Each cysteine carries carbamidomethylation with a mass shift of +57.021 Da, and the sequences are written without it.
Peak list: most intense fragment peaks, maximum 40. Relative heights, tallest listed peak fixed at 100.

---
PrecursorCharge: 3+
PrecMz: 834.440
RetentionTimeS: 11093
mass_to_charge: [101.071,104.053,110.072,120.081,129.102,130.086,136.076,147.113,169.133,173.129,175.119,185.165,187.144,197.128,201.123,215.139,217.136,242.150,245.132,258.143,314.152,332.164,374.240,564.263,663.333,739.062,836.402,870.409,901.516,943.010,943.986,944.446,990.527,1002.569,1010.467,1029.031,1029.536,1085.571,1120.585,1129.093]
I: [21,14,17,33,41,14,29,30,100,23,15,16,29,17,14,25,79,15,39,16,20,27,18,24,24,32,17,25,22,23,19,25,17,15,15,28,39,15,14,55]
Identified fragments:
y1 +K	147.113
y3 +VQ	374.240
y8	901.516
y9 +T	1002.569
y16(2+)	943.010
y18(2+) +GD	1029.031
y19(2+) +L	1085.571
y20(2+) +S	1129.093
b2 +LM	245.132
b3 +S	332.164
y1-18	129.102
y1-17	130.086
y2-17	258.143
y20-17(2+)	1120.585
b3-18	314.152
a2	217.136
int(SL-28)	173.129
int(SL)	201.123
int(QL)	242.150
Q immonium	101.071
M immonium	104.053
y18(2+) 13C	1029.536
Best candidate: LMSLGDIRLEQDQTSAQLQVQK
Match confidence: fairly high
Other candidates: nothing close
Elemental formula: C105H181N31O37S | Calculated monoisotopic mass: 2500.2955 Da | Protein: Dystonin (DST, Q03001) | Protein positions: 5851-5872 | Protein's organism: Homo sapiens

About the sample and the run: This sample is of Homo sapiens origin. Conditions of this sample: material: cell line; strain: OVCA433. Proteins were cut into peptides with trypsin. These are HCD spectra.